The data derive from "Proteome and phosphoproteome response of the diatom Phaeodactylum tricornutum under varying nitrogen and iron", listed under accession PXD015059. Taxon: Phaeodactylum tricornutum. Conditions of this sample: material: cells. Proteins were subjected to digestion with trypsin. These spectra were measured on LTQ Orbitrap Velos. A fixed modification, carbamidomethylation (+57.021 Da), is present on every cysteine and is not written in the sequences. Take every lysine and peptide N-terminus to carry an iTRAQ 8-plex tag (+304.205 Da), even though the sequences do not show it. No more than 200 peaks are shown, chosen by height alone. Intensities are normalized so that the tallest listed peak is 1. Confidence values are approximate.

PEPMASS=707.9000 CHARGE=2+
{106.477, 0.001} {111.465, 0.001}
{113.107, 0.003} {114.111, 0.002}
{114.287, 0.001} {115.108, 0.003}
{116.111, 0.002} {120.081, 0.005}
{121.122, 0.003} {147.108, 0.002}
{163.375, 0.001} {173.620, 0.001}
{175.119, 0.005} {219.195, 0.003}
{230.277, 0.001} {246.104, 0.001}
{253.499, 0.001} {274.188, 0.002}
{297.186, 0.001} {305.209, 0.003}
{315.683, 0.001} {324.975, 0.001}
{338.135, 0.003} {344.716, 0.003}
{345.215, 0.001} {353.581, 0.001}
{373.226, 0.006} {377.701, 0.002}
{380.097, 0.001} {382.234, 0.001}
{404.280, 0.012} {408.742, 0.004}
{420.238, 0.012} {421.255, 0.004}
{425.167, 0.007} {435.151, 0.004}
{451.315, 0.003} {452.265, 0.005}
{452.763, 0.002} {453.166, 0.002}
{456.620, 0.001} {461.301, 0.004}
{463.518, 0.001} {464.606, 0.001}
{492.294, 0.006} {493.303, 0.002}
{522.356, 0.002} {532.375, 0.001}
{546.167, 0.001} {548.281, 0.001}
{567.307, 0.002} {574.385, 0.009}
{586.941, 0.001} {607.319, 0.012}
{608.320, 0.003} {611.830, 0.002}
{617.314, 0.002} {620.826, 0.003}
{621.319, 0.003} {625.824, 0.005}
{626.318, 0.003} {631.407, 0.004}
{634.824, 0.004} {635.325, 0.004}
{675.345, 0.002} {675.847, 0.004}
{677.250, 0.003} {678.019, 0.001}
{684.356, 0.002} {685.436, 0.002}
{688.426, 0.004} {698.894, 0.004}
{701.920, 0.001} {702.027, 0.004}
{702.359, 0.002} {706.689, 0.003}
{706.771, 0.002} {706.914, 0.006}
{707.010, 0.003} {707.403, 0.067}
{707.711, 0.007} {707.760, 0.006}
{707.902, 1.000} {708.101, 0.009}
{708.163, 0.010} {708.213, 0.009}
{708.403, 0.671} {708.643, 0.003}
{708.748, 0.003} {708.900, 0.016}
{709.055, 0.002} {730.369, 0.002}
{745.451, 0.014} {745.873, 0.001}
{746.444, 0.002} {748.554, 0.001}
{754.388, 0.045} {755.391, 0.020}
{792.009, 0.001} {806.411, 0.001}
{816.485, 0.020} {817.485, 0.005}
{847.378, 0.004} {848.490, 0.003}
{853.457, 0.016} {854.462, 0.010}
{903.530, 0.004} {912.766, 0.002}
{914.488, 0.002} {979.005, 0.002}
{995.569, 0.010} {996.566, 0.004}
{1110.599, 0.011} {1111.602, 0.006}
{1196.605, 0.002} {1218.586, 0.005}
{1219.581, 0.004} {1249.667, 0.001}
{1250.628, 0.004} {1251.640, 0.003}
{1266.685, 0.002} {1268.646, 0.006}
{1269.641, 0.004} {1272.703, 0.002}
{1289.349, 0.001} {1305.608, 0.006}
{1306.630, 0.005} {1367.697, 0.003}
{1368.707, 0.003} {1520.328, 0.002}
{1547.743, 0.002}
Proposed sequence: DFYAILGVGR [fairly confident, 90%]
Modified residues: only the fixed ones
Formula: C59[13C]7H103N16[15N]O17
Theoretical neutral mass: 1413.7923 Da
Mass error: -4.8 ppm
Matched intensity: 46%
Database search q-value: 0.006
Source protein: Molecular chaperone DnaJ (PTTT1_LOCUS7424, A0A8J9S3G5)
Protein's organism: Phaeodactylum tricornutum
Neutral mass: 1413.785 Da
Peak labels:
| m/z | ion |
|---|---|
| 175.119 | y1 +R |
| 685.436 | y7 |
| 848.490 | y8 +Y |
| 995.569 | y9 +F |
| 420.238 | b1 +D |
| 567.307 | b2 +F |
| 730.369 | b3 +Y |
| 914.488 | b5 +AI |
| 698.894 | precursor-H2O^2 |
| 707.902 | precursor^2 |
| 113.107 | reporter |
| 114.111 | reporter |
| 115.108 | reporter |
| 116.111 | reporter |
| 121.122 | reporter |
| 996.566 | y9 13C |